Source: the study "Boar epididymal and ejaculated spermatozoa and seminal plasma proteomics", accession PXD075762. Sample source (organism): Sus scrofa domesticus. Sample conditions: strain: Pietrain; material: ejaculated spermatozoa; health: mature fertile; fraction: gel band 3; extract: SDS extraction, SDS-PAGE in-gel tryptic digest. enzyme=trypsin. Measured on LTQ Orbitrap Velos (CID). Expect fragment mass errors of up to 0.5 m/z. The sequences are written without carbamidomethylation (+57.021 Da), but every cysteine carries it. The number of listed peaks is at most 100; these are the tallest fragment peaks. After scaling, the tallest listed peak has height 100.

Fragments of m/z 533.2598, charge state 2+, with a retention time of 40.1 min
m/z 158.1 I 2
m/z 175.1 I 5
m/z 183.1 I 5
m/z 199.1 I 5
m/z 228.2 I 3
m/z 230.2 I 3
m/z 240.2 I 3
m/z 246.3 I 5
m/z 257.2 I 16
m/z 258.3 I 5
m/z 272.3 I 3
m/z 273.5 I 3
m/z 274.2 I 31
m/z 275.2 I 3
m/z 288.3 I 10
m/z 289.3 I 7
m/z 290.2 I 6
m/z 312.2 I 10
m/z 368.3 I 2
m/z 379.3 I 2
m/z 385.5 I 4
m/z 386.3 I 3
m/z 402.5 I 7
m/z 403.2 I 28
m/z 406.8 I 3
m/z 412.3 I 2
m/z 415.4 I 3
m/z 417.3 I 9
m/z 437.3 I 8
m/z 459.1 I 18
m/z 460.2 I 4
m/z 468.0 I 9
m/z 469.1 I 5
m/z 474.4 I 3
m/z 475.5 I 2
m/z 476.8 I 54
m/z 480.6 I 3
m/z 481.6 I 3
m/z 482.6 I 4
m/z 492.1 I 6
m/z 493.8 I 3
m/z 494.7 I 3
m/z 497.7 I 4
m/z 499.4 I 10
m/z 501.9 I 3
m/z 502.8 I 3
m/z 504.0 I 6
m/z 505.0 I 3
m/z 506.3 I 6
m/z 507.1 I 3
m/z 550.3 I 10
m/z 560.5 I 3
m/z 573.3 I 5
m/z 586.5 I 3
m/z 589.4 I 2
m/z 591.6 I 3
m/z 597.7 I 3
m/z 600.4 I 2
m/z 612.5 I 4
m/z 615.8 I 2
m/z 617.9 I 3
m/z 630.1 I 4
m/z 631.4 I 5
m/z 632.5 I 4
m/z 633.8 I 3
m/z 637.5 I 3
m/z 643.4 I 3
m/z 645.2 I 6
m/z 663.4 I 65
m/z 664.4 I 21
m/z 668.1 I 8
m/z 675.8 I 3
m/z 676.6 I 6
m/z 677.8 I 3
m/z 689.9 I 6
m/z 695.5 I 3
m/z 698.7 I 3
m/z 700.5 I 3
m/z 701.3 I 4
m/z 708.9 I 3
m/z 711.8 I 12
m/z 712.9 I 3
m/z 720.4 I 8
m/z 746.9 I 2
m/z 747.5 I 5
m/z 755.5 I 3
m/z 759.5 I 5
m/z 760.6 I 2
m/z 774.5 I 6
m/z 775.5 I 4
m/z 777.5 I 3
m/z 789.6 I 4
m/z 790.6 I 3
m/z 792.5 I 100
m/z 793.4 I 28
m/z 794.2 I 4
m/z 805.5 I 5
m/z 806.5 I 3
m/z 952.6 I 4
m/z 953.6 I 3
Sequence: LCEFGGLNR - very high
Elemental formula: C45H72N14O14S; Calculated mass: 1064.5073 Da; Error: -2.1 ppm; Intensity explained: 56%; Cleavages seen: 7 of 8; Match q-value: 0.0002
Matched peaks: 459.1: y4 | 663.4: y6 | 792.5: y7 | 952.6: y8 | 476.8: y8^2 | 274.2: b2 | 403.2: b3 | 550.3: b4 | 664.4: b6 | 777.5: b7 | 499.4: y5-NH3 | 774.5: y7-H2O | 468.0: y8-H2O^2 | 257.2: b2-NH3 | 759.5: b7-H2O | 246.3: a2 | 460.2: y4 isotope | 760.6: b7-H2O isotope | 793.4: y7 isotope